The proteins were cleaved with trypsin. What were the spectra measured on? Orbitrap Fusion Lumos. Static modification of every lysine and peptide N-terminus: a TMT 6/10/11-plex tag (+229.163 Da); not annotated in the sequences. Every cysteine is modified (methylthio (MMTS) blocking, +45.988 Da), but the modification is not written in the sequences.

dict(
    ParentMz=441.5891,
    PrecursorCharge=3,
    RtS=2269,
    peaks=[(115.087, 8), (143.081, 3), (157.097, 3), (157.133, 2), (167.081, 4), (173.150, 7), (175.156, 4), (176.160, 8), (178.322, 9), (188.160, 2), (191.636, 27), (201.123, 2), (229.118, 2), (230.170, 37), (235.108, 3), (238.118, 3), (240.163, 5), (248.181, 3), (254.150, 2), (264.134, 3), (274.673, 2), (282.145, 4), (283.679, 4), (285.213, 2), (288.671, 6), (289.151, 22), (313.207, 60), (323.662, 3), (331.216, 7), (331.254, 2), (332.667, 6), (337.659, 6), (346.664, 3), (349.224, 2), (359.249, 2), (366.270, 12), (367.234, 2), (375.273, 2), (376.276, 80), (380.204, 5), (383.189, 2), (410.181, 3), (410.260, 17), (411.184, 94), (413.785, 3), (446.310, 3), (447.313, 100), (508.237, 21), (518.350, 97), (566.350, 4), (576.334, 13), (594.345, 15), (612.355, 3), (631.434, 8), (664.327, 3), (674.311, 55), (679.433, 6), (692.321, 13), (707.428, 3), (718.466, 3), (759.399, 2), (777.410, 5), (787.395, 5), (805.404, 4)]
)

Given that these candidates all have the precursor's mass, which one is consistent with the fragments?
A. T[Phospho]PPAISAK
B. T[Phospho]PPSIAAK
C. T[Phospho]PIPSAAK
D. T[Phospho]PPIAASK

B, peptide T[Phospho]PPSIAAK. Matching b and y ions: 5 for A, 9 for B, 6 for C and 4 for D.

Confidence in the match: 99%
Peak assignments:
y2	447.313
y3	518.350
b1	411.184
y1	376.276
b4-H2O	674.311
tag ion	230.170
b2	508.237
b2-H3PO4	410.260
b4-H3PO4	594.345
b4	692.321
int(AA-CO)	115.087
y4	631.434
y5(3+)	240.163
a5	777.410
b5-H2O	787.395
int(PPS)	282.145
b5	805.404
a4	664.327
int(PPS-H2O)	264.134
y5	718.466
int(AA)	143.081
b5-H3PO4	707.428
int(SI)	201.123
a1	383.189
y1-NH3	359.249